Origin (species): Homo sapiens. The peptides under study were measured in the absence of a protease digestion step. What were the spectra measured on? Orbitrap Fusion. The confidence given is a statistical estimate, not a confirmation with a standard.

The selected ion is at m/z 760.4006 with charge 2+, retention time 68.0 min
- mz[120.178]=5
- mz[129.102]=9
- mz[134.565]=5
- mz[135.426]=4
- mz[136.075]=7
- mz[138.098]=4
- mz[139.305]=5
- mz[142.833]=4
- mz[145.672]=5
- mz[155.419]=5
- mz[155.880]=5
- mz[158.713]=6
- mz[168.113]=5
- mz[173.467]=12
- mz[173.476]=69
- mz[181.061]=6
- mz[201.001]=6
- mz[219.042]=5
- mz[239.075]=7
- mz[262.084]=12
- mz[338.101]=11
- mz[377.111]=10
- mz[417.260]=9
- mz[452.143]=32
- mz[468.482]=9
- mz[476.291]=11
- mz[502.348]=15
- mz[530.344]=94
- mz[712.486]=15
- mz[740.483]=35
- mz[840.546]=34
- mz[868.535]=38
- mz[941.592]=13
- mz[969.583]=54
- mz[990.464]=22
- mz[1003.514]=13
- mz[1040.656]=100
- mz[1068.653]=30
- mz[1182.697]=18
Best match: RFILPIGATVNM(ox)DG (very strong)
Chemical formula: C67H110N18O20S
Explained intensity: 71%
Bonds covered: 7 of 13
Observed mass: 1518.787 Da
Order taken from the database: R1-I3, P5-I6, G7-A8, M12-G14
Matched peaks:
- mz[120.178]=5 "none"
- mz[129.102]=9 "none"
- mz[134.565]=5 "none"
- mz[135.426]=4 "none"
- mz[136.075]=7 "none"
- mz[138.098]=4 "none"
- mz[139.305]=5 "none"
- mz[142.833]=4 "none"
- mz[145.672]=5 "none"
- mz[155.419]=5 "none"
- mz[155.880]=5 "none"
- mz[158.713]=6 "none"
- mz[168.113]=5 "none"
- mz[173.467]=12 "none"
- mz[173.476]=69 "none"
- mz[181.061]=6 "none"
- mz[201.001]=6 "none"
- mz[219.042]=5 "none"
- mz[239.075]=7 "none"
- mz[262.084]=12 "internal-NM(ox)"
- mz[338.101]=11 "y_3"
- mz[377.111]=10 "internal-NM(ox)D"
- mz[417.260]=9 "b_3"
- mz[452.143]=32 "y_4"
- mz[468.482]=9 "none"
- mz[476.291]=11 "b_9-H2O 2+"
- mz[502.348]=15 "a_4"
- mz[530.344]=94 "b_4"
- mz[712.486]=15 "a_6"
- mz[740.483]=35 "b_6"
- mz[840.546]=34 "a_8"
- mz[868.535]=38 "b_8"
- mz[941.592]=13 "a_9"
- mz[969.583]=54 "b_9"
- mz[990.464]=22 "none"
- mz[1003.514]=13 "none"
- mz[1040.656]=100 "a_10"
- mz[1068.653]=30 "b_10"
- mz[1182.697]=18 "b_11"